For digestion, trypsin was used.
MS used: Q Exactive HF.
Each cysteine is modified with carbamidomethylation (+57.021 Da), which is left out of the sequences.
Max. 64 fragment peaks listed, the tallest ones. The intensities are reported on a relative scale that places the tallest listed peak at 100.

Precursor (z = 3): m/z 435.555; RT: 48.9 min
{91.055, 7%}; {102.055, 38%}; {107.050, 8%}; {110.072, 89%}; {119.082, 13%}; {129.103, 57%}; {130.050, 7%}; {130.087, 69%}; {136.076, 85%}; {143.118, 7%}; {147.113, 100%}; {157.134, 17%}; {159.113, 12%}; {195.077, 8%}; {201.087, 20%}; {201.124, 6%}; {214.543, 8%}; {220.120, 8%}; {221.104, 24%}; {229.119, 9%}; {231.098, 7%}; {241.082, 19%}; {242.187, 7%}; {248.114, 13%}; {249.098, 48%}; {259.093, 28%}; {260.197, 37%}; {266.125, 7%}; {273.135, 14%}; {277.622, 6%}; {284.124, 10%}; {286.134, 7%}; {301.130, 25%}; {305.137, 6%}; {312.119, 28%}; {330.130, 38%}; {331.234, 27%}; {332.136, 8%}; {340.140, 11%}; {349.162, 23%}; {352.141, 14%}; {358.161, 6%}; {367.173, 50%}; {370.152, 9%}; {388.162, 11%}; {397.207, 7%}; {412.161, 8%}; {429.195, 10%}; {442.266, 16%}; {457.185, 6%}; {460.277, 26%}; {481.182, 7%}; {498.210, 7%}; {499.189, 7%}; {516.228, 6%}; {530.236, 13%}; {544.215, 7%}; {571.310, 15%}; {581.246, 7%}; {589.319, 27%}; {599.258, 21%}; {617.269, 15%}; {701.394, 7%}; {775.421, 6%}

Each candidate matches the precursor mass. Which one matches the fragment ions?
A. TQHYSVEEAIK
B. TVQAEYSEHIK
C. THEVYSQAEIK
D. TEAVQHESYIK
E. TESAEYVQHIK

Option A. The number of matched b and y ions is 9 for A, 3 for B, 3 for C, 3 for D and 3 for E.

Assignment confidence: confident, 99%
Assignments: imm E 102.055, imm H 110.072, y1-H2O 129.103, y1-NH3 130.087, imm Y 136.076, y1 147.113, EA internal 201.087, VE-CO internal 201.124, VE internal 229.119, EE-CO internal 231.098, EE-H2O internal 241.082, y2-H2O 242.187, EE internal 259.093, y2 260.197, QH internal 266.125, HY-CO internal 273.135, HY internal 301.130, EEA-H2O internal 312.119, EEA internal 330.130, y3 331.234, b3-H2O 349.162, VEE internal 358.161, b3 367.173, HYS-H2O internal 370.152, HYS internal 388.162, VEEA internal 429.195, y4-H2O 442.266, y4 460.277, b4 530.236, y5-H2O 571.310, y5 589.319, b5-H2O 599.258, b5 617.269, y7 775.421